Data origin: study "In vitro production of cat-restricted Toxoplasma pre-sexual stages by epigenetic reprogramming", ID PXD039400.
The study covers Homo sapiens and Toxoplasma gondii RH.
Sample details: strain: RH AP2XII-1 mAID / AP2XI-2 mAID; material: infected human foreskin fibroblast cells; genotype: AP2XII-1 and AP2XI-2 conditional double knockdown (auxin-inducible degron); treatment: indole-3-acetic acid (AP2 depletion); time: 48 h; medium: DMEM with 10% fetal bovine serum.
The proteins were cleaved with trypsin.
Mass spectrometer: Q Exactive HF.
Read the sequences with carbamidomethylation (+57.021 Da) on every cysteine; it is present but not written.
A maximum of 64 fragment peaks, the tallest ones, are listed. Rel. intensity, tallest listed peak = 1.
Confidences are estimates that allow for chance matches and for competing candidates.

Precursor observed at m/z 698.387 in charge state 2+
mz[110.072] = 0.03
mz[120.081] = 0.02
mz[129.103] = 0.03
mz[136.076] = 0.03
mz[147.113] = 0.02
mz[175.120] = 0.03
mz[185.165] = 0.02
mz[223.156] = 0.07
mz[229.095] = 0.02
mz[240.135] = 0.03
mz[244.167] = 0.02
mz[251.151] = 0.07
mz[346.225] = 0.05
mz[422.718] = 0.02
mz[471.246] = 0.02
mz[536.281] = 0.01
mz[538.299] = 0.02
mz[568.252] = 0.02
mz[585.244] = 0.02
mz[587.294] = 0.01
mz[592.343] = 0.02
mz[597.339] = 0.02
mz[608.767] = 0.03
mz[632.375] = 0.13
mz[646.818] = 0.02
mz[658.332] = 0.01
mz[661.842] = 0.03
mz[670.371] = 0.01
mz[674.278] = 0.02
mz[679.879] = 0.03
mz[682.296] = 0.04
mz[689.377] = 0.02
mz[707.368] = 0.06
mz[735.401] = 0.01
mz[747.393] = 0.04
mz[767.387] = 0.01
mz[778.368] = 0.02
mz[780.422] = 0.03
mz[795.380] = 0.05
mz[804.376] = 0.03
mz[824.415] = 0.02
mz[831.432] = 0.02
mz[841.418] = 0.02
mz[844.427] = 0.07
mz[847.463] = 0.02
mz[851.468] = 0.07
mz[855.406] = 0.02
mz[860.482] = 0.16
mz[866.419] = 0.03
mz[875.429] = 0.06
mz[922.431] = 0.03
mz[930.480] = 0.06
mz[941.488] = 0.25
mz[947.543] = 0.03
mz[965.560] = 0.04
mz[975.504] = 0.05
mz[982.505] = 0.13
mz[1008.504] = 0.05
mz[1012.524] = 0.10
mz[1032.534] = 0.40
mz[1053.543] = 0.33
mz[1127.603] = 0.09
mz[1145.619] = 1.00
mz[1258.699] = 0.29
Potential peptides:
  HLLGDLDSLSAVR | 99%
Molecular formula: C60H102N18O20; Monoisotopic mass: 1394.7518 Da; Bond coverage: 8 of 12; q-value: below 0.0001; Source protein: Uncharacterized protein (BN1205_106920, B9QM74); Location: 251-263; Measured neutral mass: 1394.759 Da; Order not fixed by the main ion series: S8-V12
Fragment annotation:
175.120: y1
632.375: y6
747.393: y7
860.482: y8
975.504: y9
1032.534: y10
1145.619: y11
1258.699: y12
251.151: b2
536.281: b5
1127.603: y11-H2O
346.225: b3-H2O
223.156: a2
689.377: parent-H2O++
110.072: immonium H